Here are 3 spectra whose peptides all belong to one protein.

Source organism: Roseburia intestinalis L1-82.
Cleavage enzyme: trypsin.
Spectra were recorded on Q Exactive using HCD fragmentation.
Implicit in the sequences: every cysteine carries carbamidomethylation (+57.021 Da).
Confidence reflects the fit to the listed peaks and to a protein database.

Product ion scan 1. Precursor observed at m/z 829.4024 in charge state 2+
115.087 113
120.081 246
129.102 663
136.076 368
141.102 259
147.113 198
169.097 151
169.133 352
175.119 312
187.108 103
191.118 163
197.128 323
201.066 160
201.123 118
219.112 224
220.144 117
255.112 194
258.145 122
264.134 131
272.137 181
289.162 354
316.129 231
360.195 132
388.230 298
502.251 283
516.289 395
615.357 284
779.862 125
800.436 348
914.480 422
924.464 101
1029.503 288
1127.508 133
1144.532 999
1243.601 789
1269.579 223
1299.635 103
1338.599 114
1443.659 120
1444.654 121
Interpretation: VPW[Dioxidation]VDDNGQVQVNR [fairly confident]
Peak annotations:
169.133,a2
175.119,y1
197.128,b2
272.137,y2-NH3
289.162,y2
316.129,internal-PW[Dioxidation]
388.230,y3
516.289,y4
615.357,y5
779.862,y13++
800.436,y7
914.480,y8
1029.503,y9
1127.508,y10-NH3
1144.532,y10
1243.601,y11
1443.659,y12-H2O
1444.654,y12-NH3

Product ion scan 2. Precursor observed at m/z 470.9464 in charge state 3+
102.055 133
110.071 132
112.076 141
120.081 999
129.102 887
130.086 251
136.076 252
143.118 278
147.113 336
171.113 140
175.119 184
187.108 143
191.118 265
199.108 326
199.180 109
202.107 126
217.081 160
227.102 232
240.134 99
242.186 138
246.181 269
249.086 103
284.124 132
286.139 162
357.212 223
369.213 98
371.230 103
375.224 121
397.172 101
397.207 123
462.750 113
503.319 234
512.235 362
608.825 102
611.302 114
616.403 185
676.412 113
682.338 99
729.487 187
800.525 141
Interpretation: PEGIDVALLKEVK [confident]
Peak annotations:
102.055,imm E
129.102,y1-H2O
130.086,y1-NH3
147.113,y1
199.108,a2
227.102,b2
246.181,y2
284.124,b3
286.139,internal-GID
357.212,y3-H2O
369.213,a4
371.230,internal-LKE
375.224,y3
397.207,b4
503.319,y4
512.235,b5
611.302,b6
616.403,y5
682.338,b7
729.487,y6
800.525,y7

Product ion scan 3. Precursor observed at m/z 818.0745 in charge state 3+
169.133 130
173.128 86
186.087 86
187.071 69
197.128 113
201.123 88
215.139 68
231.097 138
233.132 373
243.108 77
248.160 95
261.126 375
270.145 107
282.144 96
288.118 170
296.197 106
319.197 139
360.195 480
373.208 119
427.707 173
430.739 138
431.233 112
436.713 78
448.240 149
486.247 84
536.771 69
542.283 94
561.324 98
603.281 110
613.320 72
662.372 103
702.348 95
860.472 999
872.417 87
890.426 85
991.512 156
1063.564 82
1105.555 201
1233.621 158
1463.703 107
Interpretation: M[Oxidation]LVAN[Deamidated]GVTSVTEGANMPTTLEATK [fairly confident]
Peak annotations:
173.128,internal-VT-CO
186.087,internal-AN
187.071,internal-AN[Deamidated]
197.128,b2-CH4SO
201.123,internal-VT
215.139,internal-TL
231.097,internal-TE
233.132,a2
243.108,internal-GAN
248.160,y2
261.126,b2
288.118,internal-TEG
296.197,b3-CH4SO
319.197,y3
360.195,b3
373.208,y7-H2O++
430.739,y8++
431.233,b4
448.240,y4
542.283,internal-PTTLE
561.324,y5
603.281,b6
613.320,internal-PTTLEA
662.372,y6
702.348,b7
860.472,y8
872.417,b9-H2O
890.426,b9
991.512,y9
1105.555,y10
1233.621,y12
1463.703,y14

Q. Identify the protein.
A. Glutamate dehydrogenase (gdh, C7G5J4).

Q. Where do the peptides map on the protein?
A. VPWVDDNGQVQVNR (63-76), PEGIDVALLKEVK (269-281), MLVANGVTSVTEGANMPTTLEATK (334-357).

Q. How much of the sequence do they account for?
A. 11% (51 of 452 residues).